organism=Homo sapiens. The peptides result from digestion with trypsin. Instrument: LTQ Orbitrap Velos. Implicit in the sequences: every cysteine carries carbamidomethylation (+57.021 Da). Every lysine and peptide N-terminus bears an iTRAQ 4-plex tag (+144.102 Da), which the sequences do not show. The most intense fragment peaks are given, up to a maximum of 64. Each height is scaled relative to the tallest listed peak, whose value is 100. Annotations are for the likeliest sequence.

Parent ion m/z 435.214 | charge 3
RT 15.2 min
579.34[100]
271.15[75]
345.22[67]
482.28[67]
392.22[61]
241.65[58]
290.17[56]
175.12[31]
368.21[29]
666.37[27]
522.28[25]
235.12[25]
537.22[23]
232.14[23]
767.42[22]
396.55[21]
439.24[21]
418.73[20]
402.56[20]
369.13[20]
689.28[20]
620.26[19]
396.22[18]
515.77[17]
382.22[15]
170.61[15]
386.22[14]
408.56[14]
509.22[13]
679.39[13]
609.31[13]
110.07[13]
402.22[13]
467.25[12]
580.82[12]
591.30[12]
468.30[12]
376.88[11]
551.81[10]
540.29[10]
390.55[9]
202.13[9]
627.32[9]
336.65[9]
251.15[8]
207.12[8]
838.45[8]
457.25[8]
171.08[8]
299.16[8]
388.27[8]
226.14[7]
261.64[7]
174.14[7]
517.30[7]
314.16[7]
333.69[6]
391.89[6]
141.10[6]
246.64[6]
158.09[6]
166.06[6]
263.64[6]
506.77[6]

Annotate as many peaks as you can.
110.07  immonium H
158.09  y1-NH3
174.14  a1
175.12  y1
202.13  b1
207.12  int PH-CO
232.14  y2
235.12  int PH
241.65  y4++
251.15  int HL
271.15  b2-H3PO4
290.17  y5++
333.69  y6++
345.22  y3
368.21  b3-H3PO4
369.13  b2
402.56  precursor-H3PO4+++
439.24  b4-H3PO4
482.28  y4
509.22  a4
537.22  b4
540.29  b5-H3PO4
579.34  y5
620.26  b5-H2O
627.32  b6-H3PO4
666.37  y6
767.42  y7
838.45  y8

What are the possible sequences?
#1 GS(+79.97)PATSPHLGR (secure)

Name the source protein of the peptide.
Ras and Rab interactor 1 (RIN1, Q13671), residues 332 to 342.

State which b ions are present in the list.
b1, b2 and b4.

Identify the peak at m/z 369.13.
Identity of m/z 369.13: b2 - the first 2 residues (GS), charge 1+.

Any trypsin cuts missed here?
Missed cleavages: none.